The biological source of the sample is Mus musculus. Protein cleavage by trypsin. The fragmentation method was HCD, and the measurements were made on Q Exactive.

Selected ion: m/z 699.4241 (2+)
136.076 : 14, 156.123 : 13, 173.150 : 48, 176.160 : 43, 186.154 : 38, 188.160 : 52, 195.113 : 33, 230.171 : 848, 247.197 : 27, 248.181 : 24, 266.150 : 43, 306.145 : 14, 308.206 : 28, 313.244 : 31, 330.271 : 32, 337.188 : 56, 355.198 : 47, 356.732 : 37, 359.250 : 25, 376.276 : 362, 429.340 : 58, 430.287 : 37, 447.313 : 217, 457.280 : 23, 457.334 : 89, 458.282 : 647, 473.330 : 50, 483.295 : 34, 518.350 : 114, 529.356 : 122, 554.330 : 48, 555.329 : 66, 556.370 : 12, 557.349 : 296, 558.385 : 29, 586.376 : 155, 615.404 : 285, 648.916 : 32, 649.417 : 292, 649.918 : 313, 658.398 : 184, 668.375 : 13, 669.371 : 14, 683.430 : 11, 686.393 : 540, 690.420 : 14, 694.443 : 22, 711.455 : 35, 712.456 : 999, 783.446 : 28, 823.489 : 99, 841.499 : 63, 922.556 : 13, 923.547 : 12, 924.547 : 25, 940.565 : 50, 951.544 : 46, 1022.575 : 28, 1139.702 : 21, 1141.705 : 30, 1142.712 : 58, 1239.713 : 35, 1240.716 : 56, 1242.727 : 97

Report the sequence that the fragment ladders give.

Precursor m/z 699.4241 at 2+ works out to 1396.834 Da neutral mass.

y series, C-terminal end first, starting from the mass of water plus a proton (19.018):
y1 376.276: +357.258 = K(+229.16)
y2 447.313: +71.037 = A
y3 518.350: +71.037 = A
y4 615.404: +97.054 = P
y5 712.456: +97.052 = P
y6 841.499: +129.043 = E
y7 940.565: +99.066 = V
Beyond the last y ion, up to the whole peptide (MH+): 457.28 = a gap consistent with D + L/I, or E + V, or M + P, after taking off the terminal +229.16

The b series goes from the N-terminus, and its starting value is a proton (1.007):
b? 458.282: +457.275 = a gap consistent with D + L/I, or E + V, or M + P, after taking off the terminal +229.16
b? 557.349: +99.067 = V
b? 686.393: +129.044 = E
b? 783.446: +97.053 = P
b? 951.544: +168.098 = a gap consistent with A + P
b? 1022.575: +71.031 = A
Going from the last b ion to the whole peptide (MH+ minus water): 357.26 = K(+229.16)

These singly charged ions give only part of the sequence: <457.275>VEPPAAK[TMT6plex].

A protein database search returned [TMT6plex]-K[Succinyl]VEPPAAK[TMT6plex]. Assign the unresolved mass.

[TMT6plex]-K[Succinyl] weighs 457.274, for the gap of 457.275.
Whole peptide: calculated 1396.833 Da, measured 1396.834.

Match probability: 90%
Assigned peaks: y1 at 376.276, y2 at 447.313, y3 at 518.350, y4 at 615.404, y4++ at 308.206, y5 at 712.456, y5++ at 356.732, y6 at 841.499, y7 at 940.565, b1 at 458.282, b2 at 557.349, b3 at 686.393, b4 at 783.446, b6 at 951.544, b7 at 1022.575, y1-NH3 at 359.250, y6-H2O at 823.489, y7-H2O at 922.556, y7-NH3 at 923.547, b3-NH3 at 669.371, a1 at 430.287, a2 at 529.356, a3 at 658.398, precursor-H2O++ at 690.420, internal PP at 195.113, internal PPA at 266.150, internal PPAA at 337.188, tag ion at 230.171